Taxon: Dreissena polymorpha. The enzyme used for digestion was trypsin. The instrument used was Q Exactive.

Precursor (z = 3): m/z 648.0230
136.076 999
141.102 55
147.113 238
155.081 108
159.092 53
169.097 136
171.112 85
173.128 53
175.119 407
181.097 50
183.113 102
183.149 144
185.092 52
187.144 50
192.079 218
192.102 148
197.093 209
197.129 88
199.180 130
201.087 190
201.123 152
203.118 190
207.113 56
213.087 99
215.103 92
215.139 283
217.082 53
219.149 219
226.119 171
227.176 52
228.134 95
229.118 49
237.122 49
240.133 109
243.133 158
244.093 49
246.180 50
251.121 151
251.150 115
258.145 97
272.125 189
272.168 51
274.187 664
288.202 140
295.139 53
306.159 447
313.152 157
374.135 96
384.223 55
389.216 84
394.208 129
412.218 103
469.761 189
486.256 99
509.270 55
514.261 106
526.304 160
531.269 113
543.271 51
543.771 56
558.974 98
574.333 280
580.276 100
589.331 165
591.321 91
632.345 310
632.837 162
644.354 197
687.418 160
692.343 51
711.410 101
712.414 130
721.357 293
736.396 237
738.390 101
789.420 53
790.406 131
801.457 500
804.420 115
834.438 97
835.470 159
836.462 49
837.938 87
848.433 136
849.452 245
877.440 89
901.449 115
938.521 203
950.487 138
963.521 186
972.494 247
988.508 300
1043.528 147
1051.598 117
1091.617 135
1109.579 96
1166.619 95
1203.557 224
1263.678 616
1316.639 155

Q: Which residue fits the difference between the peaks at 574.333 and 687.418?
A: The distance between the peaks is 113.085, which fits the residue mass of leucine or isoleucine (L/I), 113.084.

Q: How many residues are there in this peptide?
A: Peptide length = 19 residues.

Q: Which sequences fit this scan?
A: LGPPAGSVPDIHNIANITR, 99%

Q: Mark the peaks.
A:
1263.678 → y(11)
801.457 → y(7)
175.119 → y(1)
632.345 → y(11)++
574.333 → y(5)
938.521 → y(8)
469.761 → y(8)++
226.119 → internal-PAG
687.418 → y(6)
526.304 → y(9)++
313.152 → internal-PAGS
1051.598 → y(9)
412.218 → internal-PAGSV
1166.619 → y(10)
591.321 → y(17)+++
837.938 → y(16)++
171.112 → b(2)
509.270 → internal-PPAGSV
789.420 → y(15)++
Further peaks fit a co-eluting peptide: IEGDVIIC(cam)AAYSHELPR, charge 3, m/z 648.33; its peaks: b(2) 243.133, y(6) 738.390, y(7) 901.449, y(8) 972.494, y(9) 1043.528, y(10) 1203.557, y(11) 1316.639